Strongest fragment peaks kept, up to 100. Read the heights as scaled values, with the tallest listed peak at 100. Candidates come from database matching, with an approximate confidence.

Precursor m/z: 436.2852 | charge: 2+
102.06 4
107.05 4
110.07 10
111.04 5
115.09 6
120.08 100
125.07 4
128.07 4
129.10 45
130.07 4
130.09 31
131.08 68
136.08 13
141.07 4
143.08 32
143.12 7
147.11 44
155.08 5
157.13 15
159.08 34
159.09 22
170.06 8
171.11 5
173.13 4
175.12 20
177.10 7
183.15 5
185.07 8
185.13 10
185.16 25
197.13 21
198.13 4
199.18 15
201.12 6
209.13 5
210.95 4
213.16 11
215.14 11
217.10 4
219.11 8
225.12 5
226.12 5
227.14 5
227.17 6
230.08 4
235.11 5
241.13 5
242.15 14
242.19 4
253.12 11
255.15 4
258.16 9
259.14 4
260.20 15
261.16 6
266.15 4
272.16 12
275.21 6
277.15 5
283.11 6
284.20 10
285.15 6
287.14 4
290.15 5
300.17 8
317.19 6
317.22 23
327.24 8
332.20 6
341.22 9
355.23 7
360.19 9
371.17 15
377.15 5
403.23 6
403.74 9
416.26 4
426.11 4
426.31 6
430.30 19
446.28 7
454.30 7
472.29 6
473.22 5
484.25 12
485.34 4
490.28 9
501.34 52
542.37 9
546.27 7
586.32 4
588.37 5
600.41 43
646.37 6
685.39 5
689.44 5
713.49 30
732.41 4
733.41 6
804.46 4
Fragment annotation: {"129.10": "y1-18", "130.09": "y1-17", "131.08": "a2", "141.07": "b2-18", "147.11": "y1", "159.08": "b2", "242.15": "ALG internal", "242.19": "y2-18", "260.20": "y2", "272.16": "b3", "284.20": "ALV internal", "317.22": "y3", "341.22": "VALG internal", "355.23": "ALVA internal", "430.30": "y4", "501.34": "y5", "600.41": "y6", "713.49": "y7"}
Top candidate: SALVALGLK - 99%
Modifications: none | Chemical formula: C40H74N10O11 | Monoisotopic mass: 870.5539 Da | Error: +2.3 ppm | Bond coverage: 7 of 8 | From protein: Splicing factor 3A subunit 3 (noi, O46106) | Protein's organism: Drosophila melanogaster | Measured neutral mass: 870.556 Da | Residues the ladder does not order: S1-A2

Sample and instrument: The analysed material came from Drosophila melanogaster. The protease used was trypsin. Instrument used: Q Exactive. Fragmentation used: HCD.